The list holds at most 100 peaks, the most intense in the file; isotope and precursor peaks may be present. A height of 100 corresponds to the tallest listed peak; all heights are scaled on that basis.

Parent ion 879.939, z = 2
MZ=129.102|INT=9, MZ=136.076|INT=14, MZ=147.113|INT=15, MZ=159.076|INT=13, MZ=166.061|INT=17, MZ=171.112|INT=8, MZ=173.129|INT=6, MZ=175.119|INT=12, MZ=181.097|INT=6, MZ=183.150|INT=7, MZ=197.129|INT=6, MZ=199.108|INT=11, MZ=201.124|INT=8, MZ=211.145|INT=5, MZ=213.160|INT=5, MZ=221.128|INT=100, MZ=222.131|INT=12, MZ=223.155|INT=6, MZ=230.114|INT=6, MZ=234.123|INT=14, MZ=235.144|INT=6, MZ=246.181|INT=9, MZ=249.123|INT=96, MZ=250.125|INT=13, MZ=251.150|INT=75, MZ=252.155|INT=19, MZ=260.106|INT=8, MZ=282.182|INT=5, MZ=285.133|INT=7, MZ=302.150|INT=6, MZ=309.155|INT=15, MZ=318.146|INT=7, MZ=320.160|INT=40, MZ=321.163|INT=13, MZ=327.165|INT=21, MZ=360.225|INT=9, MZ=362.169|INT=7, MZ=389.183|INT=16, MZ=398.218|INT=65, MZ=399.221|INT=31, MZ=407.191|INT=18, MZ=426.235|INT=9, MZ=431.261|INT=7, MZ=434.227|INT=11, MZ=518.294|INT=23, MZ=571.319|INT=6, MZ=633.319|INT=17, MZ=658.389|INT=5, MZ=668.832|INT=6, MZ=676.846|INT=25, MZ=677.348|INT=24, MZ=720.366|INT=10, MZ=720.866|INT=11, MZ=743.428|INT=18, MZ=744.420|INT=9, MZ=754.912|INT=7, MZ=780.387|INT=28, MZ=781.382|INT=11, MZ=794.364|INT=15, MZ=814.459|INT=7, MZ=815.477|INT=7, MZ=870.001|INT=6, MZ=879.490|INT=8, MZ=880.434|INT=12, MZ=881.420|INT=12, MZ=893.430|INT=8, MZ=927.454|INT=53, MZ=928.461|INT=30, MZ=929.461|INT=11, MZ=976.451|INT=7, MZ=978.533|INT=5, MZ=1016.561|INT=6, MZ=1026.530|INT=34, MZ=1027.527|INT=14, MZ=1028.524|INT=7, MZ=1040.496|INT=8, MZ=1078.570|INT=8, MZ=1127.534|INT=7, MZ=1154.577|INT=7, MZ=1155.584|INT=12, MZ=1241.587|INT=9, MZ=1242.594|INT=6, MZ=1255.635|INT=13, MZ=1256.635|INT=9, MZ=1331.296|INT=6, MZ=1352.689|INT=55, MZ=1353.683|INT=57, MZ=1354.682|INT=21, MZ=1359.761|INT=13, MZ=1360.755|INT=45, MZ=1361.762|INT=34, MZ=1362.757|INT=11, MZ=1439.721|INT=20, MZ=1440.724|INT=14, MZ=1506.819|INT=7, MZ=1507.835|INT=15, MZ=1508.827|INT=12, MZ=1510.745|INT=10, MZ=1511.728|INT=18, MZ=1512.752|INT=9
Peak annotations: [(147.113, "y1+ +K"), (246.181, "y2+ +V"), (360.225, "y3+ +N"), (431.261, "y4+ +A"), (518.294, "y5+ +S"), (633.319, "y6+ +D"), (780.387, "y7+ +F"), (927.454, "y8+ +F"), (1026.530, "y9+ +V"), (1154.577, "y10+ +Q"), (1255.635, "y11+ +T"), (1352.689, "y12+ +P"), (676.846, "y12++"), (1439.721, "y13+ +S"), (720.366, "y13++"), (1510.745, "y14+ +A"), (249.123, "b2+ +TF"), (320.160, "b3+ +A"), (407.191, "b4+ +S"), (1241.587, "b11+"), (129.102, "y1-H2O+"), (302.150, "b3-H2O+"), (389.183, "b4-H2O+"), (221.128, "a2+"), (159.076, "internal-AS"), (171.112, "internal-PT-CO"), (181.097, "internal-PT-H2O"), (199.108, "internal-PT"), (230.114, "internal-TQ"), (309.155, "internal-PTQ-H2O"), (327.165, "internal-PTQ"), (426.235, "internal-PTQV"), (222.131, "a2+ 13C"), (250.125, "b2+ 13C"), (321.163, "b3+ 13C"), (677.348, "y12++ 13C"), (720.866, "y13++ 13C"), (928.461, "y8+ 13C"), (929.461, "y8+ 13C2"), (1027.527, "y9+ 13C"), (1028.524, "y9+ 13C2"), (1242.594, "b11+ 13C"), (1256.635, "y11+ 13C"), (1353.683, "y12+ 13C"), (1354.682, "y12+ 13C2"), (1440.724, "y13+ 13C")]
ID: TFASPTQVFFDSANVK (very strong)
PTMs: none
Molecular formula: C81H119N19O25
Monoisotopic mass: 1757.8625 Da
Explained intensity: 58%
Backbone bonds with an ion: 14 of 15
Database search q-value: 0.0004
Protein match: ATP synthase F(1) complex subunit delta, mitochondrial (Atp5f1d, Q9D3D9)
Protein's organism: Mus musculus
Precursor neutral mass: 1757.863 Da
Residues whose order the peaks leave open: T1-F2

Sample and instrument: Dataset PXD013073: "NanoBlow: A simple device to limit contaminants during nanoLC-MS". Source organism: Mus musculus. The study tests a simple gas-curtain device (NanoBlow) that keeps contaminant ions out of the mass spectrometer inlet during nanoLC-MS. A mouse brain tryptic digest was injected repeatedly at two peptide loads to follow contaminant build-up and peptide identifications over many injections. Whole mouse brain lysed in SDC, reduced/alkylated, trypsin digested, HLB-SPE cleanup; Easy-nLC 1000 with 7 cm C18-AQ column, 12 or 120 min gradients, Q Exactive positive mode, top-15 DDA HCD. Sample conditions: material: brain tryptic digest; dose: 100 ng peptide injected. The enzyme used for digestion was trypsin. Fragmentation: HCD; instrument: Q Exactive.